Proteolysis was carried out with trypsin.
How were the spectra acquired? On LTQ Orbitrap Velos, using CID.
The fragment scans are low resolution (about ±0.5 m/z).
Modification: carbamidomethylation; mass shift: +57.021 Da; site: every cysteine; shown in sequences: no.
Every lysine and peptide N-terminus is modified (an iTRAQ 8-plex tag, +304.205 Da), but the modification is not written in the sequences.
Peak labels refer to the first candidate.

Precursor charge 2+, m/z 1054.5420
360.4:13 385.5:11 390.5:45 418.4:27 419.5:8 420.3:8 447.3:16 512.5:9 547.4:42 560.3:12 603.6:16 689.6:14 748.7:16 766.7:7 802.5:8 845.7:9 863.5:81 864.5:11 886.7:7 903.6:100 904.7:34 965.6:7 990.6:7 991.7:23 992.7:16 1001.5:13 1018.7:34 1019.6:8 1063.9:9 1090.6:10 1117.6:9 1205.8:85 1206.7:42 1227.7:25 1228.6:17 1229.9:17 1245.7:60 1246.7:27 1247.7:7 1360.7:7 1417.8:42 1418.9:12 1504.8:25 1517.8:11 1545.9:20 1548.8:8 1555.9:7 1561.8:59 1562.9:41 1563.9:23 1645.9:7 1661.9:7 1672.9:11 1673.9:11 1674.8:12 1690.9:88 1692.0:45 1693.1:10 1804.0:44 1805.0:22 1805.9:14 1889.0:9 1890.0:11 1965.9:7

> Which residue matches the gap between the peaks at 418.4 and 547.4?
They sit 129.0 apart, and that matches glutamate (E) (residue mass 129.0).

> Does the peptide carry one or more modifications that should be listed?
The answer is no.

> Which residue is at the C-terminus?
R = arginine.

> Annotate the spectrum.
y4+ (360.4), y5+ +S (447.3), y6+ +L (560.3), y7+ +E (689.6), y8+ +L (802.5), y9+ +T (903.6), y10+ +D (1018.7), y11+ +V (1117.6), y12+ +Q (1245.7), y13+ +D (1360.7), y14+ +G (1417.8), y15+ +S (1504.8), y16+ +G (1561.8), y17+ +E (1690.9), b1+ +I (418.4), b2+ +E (547.4), b6+ (863.5), b7+ +Q (991.7), b8+ +V (1090.6), b9+ +D (1205.8), b12+ +TLE (1548.8), b13+ +L (1661.9), y9-NH3+ (886.7), y10-NH3+ (1001.5), y12-H2O+ (1227.7), y17-H2O+ (1672.9), a1+ (390.5), b1+ isotope (419.5), b6+ isotope (864.5), y9+ isotope (904.7), b7+ isotope (992.7), y10+ isotope (1019.6), b9+ isotope (1206.7), y12-H2O+ isotope (1228.6), y12+ isotope (1246.7), y14+ isotope (1418.9), y16+ isotope (1562.9), y17-H2O+ isotope (1673.9), y17+ isotope (1692.0)

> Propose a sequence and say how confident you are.
IEGSGDQVDTLELSGGAR, 99%

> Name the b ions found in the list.
b1, b2, b6, b7, b8, b9, b12 and b13.

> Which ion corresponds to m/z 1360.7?
The signal at m/z 1360.7 is annotated y13+: the last 13 residues (DQVDTLELSGGAR), charge 1+.

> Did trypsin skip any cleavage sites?
None.

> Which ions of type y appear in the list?
y4, y5, y6, y7, y8, y9, y10, y11, y12, y13, y14, y15, y16 and y17.